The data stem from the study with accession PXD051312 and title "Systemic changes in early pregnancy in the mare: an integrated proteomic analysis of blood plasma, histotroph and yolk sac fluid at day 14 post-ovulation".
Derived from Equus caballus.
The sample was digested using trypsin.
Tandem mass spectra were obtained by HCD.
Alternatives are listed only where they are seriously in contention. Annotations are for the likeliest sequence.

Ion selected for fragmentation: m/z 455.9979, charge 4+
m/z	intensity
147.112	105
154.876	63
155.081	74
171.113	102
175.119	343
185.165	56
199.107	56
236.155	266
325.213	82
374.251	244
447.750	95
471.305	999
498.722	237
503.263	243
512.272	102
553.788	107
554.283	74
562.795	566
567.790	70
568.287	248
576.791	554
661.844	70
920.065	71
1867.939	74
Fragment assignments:
- 175.119: y1 +R
- 374.251: y3 +AK
- 471.305: y4 +P
- 236.155: y4++
- 512.272: b9++
- 576.791: b10++ +E
- 503.263: b9-H2O++
- 567.790: b10-H2O++
- 171.113: int. AV
- 199.107: int. PT
Suggested sequence: EAVREGRPQEPTPAKR 90%
Mods: none; Elemental formula: C76H129N27O25; Theoretical neutral mass: 1819.9653 Da; Share of listed intensity explained: 61%; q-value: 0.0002; Precursor neutral mass: 1819.962 Da